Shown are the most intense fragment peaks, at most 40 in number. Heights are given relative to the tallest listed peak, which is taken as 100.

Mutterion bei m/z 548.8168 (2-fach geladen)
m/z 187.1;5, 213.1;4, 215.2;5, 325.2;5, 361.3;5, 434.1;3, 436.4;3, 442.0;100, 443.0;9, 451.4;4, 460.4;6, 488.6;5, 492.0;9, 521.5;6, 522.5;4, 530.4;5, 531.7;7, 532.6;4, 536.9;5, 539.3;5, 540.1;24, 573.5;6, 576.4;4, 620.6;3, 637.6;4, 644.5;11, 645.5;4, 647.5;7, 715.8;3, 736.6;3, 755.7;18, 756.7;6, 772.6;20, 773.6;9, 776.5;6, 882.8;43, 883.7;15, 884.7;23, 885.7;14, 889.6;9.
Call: NPIQALVWR 0.99
Elemental formula: C51H81N15O12
Precursor error: +0.1 ppm
Matched intensity: 25%
Neutral mass: 1095.619 Da
Peak annotations: 325.2: b3, 361.3: y2, 436.4: b4-NH3, 460.4: y3, 492.0: y8^2+, 540.1: prec-H2O^2+, 573.5: y4, 637.6: b6, 644.5: y5, 645.5: y5 isotope, 736.6: b7, 772.6: y6, 773.6: y6 isotope

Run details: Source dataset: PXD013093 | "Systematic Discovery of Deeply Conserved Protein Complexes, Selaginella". Source species: Selaginella moellendorffii. Sample conditions: run type: fraction series; material: green tissue; extract: native protein extract, size exclusion chromatography; fraction: SEC fraction 04. Cleaved with trypsin. The peptides were measured on Orbitrap Fusion Lumos. Low-resolution MS/MS; allow 0.5 m/z on fragment masses.